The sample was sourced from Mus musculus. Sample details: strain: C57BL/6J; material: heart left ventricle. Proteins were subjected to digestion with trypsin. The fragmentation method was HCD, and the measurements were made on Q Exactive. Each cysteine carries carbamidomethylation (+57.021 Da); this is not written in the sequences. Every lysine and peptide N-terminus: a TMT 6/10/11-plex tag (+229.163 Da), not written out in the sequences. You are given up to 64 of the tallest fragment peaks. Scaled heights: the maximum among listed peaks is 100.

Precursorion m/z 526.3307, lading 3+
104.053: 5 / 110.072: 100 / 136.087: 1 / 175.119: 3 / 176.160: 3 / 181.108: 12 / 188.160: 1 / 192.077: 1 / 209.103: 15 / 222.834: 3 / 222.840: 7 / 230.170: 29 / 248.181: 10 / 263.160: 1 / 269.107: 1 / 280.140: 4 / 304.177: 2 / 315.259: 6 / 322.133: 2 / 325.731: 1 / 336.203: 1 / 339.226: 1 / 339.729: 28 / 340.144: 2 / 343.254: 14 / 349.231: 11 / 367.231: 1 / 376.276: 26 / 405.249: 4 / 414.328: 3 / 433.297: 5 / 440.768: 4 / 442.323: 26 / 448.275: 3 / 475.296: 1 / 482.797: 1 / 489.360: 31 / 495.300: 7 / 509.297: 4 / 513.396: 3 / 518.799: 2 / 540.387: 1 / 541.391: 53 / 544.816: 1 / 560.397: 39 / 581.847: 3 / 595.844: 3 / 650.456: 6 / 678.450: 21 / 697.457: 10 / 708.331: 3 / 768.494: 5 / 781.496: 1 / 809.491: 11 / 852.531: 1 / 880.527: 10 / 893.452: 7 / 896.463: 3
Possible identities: {"IVVHMAHALK": "99%"}
Molecular formula: C67[13C]8H127N17[15N]2O15S
Monoisotopic mass: 1575.9689 Da
Share of listed intensity explained: 87%
Backbone bonds with an ion: 9 of 9
Taxon: Mus musculus
Order taken from the database: none
Fragment ions:
104.053: 5 [imm M] / 110.072: 100 [imm H] / 136.087: 1 [unknown] / 175.119: 3 [unknown] / 176.160: 3 [unknown] / 181.108: 12 [internal AH-28] / 188.160: 1 [unknown] / 192.077: 1 [unknown] / 209.103: 15 [internal AH] / 222.834: 3 [unknown] / 222.840: 7 [unknown] / 230.170: 29 [intact tag] / 248.181: 10 [unknown] / 263.160: 1 [unknown] / 269.107: 1 [internal HM] / 280.140: 4 [internal AHA] / 304.177: 2 [unknown] / 315.259: 6 [a1] / 322.133: 2 [unknown] / 325.731: 1 [unknown] / 336.203: 1 [internal VVH] / 339.226: 1 [unknown] / 339.729: 28 [b4^2+] / 340.144: 2 [internal HMA] / 343.254: 14 [b1] / 349.231: 11 [y4^2+] / 367.231: 1 [unknown] / 376.276: 26 [y1] / 405.249: 4 [b5^2+] / 414.328: 3 [a2] / 433.297: 5 [unknown] / 440.768: 4 [b6^2+] / 442.323: 26 [b2] / 448.275: 3 [unknown] / 475.296: 1 [unknown] / 482.797: 1 [unknown] / 489.360: 31 [y2] / 495.300: 7 [unknown] / 509.297: 4 [b7^2+] / 513.396: 3 [a3] / 518.799: 2 [y7^2+] / 540.387: 1 [unknown] / 541.391: 53 [b3] / 544.816: 1 [b8^2+] / 560.397: 39 [y3] / 581.847: 3 [unknown] / 595.844: 3 [unknown] / 650.456: 6 [a4] / 678.450: 21 [b4] / 697.457: 10 [y4] / 708.331: 3 [unknown] / 768.494: 5 [y5] / 781.496: 1 [a5] / 809.491: 11 [b5] / 852.531: 1 [a6] / 880.527: 10 [b6] / 893.452: 7 [unknown] / 896.463: 3 [unknown]